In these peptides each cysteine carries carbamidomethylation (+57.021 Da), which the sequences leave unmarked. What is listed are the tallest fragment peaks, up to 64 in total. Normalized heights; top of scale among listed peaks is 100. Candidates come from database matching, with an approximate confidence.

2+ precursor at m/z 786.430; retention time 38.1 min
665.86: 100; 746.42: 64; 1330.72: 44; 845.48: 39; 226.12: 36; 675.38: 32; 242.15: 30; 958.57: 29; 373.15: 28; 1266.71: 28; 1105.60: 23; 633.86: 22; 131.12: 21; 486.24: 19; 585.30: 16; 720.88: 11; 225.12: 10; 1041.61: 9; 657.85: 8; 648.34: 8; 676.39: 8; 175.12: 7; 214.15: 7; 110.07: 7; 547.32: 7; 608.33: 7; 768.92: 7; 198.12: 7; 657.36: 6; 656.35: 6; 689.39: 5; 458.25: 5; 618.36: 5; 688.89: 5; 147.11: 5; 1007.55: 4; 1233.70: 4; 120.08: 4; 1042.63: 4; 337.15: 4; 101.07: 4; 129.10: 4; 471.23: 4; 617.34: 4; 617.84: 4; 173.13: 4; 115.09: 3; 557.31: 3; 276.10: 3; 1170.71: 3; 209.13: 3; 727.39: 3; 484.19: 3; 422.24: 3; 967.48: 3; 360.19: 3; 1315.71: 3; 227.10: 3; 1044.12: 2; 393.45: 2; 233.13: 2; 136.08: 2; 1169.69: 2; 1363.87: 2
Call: IQPQM(ox)LVAGATSIAR, firm
Elemental formula: C67H118N20O21S
Protein: Vinculin (VCL, P18206)
Protein positions: 744-758
Species: Homo sapiens
Neutral mass: 1570.845 Da
Identified fragments: y1 = 175.12, y5 = 547.32, y7 = 675.38, y8 = 746.42, y9 = 845.48, y10 = 958.57, y11 = 1105.60, y12 2+ = 617.34, y13 = 1330.72, y13 2+ = 665.86, b2 = 242.15, y11-CH4SO = 1041.61, y12-H2O 2+ = 608.33, y13-CH4SO = 1266.71, y13-CH4SO 2+ = 633.86, y14-H2O 2+ = 720.88, b2-NH3 = 225.12, a2 = 214.15, QP-CO internal = 198.12, QP internal = 226.12, QM(ox) internal = 276.10, M(ox)LV internal = 360.19, PQM(ox) internal = 373.15, PQM(ox)L internal = 486.24, PQM(ox)LV internal = 585.30, imm. Q = 101.07, y12 2+ M+1 = 617.84

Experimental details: Organism(s): Homo sapiens. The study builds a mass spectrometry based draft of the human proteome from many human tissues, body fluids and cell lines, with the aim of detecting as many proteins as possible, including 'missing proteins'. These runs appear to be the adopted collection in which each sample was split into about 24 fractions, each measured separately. The method of fragmentation was HCD.